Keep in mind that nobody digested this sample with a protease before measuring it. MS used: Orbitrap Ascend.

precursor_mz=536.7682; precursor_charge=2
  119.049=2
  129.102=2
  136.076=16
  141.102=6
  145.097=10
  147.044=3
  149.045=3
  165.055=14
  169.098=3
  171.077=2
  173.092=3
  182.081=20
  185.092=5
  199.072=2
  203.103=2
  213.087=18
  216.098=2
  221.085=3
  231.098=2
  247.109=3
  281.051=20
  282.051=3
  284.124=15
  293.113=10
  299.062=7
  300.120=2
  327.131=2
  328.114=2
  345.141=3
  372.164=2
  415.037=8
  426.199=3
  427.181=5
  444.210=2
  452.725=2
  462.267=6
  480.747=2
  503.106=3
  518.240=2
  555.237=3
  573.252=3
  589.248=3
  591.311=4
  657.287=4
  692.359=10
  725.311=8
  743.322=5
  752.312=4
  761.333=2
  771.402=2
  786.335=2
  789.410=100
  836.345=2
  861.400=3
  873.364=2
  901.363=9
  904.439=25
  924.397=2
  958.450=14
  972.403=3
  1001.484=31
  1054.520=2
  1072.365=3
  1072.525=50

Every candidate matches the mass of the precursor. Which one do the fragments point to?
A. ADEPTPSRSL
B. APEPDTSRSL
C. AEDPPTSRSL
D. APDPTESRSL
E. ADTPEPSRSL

Result: D, APDPTESRSL. Matched b and y ions by option: 2 for A, 5 for B, 2 for C, 9 for D and 2 for E.

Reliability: 99%
Peak assignments: y4 462.267; y5 591.311; y6 692.359; y7 789.410; y8 904.439; y8++ 452.725; y9 1001.484; b2 169.098; b3 284.124; y7-H2O 771.402; y8-NH3++ 444.210; a2 141.102; precursor 1072.525; internal PD-CO 185.092; internal TE-CO 203.103; internal PD 213.087; internal TE 231.098